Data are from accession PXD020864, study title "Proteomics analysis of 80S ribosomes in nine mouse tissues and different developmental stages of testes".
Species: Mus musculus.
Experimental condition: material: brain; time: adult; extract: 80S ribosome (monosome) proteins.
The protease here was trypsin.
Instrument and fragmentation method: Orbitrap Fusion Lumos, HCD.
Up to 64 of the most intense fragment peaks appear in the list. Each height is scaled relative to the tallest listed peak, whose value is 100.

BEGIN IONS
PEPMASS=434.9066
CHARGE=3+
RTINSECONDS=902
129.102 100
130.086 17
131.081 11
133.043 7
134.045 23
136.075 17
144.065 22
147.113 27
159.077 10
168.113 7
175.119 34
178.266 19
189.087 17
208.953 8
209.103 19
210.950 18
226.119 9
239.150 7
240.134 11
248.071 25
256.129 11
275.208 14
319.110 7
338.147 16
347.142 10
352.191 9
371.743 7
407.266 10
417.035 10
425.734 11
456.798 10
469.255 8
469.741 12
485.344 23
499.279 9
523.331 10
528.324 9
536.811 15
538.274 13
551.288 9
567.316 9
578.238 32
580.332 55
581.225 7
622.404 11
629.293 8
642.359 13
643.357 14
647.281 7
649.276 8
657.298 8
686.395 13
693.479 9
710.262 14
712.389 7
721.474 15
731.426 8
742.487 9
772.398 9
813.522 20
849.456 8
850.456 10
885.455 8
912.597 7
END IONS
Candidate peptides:
* [+42.0106]-TSC[+57.0215]VAKEPIKK | very strong
Modifications: acetylation on the N-terminus and carbamidomethylation on C3 | Molecular formula: C56H99N15O18S | Calculated monoisotopic mass: 1301.7013 Da | Backbone bonds with an ion: 8 of 10 | Protein: Aspartoacylase (Aspa, Q8R3P0) | Location: 2-12 | Species: Mus musculus | Order not shown by the fragments: K6-E7, P8-I9
Peak assignments: 129.102 -> y1-18, 130.086 -> y1-17, 133.043 -> C(cam) immonium, 144.065 -> b1, 147.113 -> y1, 275.208 -> y2, 347.142 -> internal SC[+57.0215]V, 371.743 -> y6^2+, 407.266 -> y7^2+, 456.798 -> y8^2+, 485.344 -> y4, 536.811 -> y9^2+, 580.332 -> y10^2+, 742.487 -> y6, 813.522 -> y7, 912.597 -> y8